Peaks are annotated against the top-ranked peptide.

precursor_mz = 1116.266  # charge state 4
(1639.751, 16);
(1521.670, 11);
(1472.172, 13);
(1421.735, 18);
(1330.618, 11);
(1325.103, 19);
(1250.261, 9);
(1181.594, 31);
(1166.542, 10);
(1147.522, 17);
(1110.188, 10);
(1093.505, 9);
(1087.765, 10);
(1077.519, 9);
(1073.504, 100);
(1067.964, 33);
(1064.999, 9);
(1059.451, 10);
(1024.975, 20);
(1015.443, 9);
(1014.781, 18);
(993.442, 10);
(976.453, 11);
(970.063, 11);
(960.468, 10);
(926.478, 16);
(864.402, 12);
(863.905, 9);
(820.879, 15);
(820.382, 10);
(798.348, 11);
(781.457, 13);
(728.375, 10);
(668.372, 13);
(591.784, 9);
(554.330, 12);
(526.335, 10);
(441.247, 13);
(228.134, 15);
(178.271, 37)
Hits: no peptide assigned
Observed mass: 4461.035 Da

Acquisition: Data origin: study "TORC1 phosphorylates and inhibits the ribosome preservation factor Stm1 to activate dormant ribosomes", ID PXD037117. The study's record names Saccharomyces cerevisiae and Homo sapiens. Spectra were acquired on Orbitrap Fusion Lumos.